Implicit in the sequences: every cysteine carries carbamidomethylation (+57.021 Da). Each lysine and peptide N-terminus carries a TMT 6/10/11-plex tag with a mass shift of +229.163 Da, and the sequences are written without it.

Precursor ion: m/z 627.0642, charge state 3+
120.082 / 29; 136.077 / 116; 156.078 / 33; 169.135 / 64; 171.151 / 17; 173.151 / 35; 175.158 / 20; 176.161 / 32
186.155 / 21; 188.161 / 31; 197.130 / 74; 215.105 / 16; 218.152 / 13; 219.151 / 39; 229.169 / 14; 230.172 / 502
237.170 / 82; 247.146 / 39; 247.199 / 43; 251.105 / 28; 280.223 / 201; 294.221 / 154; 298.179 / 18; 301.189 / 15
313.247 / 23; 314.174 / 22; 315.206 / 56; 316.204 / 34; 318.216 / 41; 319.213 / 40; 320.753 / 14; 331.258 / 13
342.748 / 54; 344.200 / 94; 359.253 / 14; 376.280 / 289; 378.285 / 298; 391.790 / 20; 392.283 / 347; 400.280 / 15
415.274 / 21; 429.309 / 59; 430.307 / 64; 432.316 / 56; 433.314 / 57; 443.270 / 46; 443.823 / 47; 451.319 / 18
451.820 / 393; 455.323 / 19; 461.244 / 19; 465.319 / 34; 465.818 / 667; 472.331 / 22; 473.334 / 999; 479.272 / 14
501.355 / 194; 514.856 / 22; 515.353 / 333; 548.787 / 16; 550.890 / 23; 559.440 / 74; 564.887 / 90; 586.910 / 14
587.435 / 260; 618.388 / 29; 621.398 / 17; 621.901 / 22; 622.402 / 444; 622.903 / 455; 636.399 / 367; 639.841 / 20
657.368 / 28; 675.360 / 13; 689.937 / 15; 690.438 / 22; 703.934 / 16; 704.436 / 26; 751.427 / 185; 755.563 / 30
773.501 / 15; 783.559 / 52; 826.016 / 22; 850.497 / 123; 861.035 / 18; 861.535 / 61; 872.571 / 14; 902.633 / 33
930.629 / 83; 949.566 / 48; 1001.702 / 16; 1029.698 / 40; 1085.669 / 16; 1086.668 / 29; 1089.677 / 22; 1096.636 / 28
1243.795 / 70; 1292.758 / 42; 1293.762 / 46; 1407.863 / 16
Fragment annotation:
120.082  immonium F
136.077  immonium Y
169.135  PV-CO internal
197.130  PV internal
215.105  VD internal
219.151  VF-CO internal
230.172  tag ion
237.170  y2^2
247.146  VF internal
294.221  b1^2
314.174  VVD internal
342.748  b2^2
344.200  PVF internal
359.253  y1-NH3
376.280  y1
392.283  b3^2
443.270  PVFV internal
455.323  y2-H2O
461.244  FVVD internal
465.818  b4^2
473.334  y2
515.353  b5^2
559.440  a1
564.887  b6^2
587.435  b1
618.388  y3-H2O
622.402  b7^2
622.903  b7^2+i
636.399  y3
657.368  PVFVVD internal
703.934  b8^2
704.436  b8^2+i
751.427  y4
755.563  a3
783.559  b3
850.497  y5
902.633  a4
930.629  b4
949.566  y6
1001.702  a5
1029.698  b5
1096.636  y7
1243.795  b7
1292.758  y9
1293.762  y9+i
Sequence: KPVFVVDYPK (confidence 99%)
Elemental formula: C83[13C]12H150N15[15N]3O20
Precursor error: +6.4 ppm
Backbone bonds with an ion: 9 of 9
Species: Desulfitobacterium hafniense
Observed mass: 1878.171 Da

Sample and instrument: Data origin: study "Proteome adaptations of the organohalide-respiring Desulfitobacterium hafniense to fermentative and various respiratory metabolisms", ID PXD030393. The material is from Desulfitobacterium hafniense DCB-2. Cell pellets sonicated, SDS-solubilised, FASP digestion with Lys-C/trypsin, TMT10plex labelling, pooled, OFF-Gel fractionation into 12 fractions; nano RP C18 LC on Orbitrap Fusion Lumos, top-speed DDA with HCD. The sample: strain: DCB-2; material: cells; extract: OFF-Gel peptide fraction; fraction: 11. Proteins were digested with trypsin. Data were collected with HCD fragmentation on Orbitrap Fusion Lumos.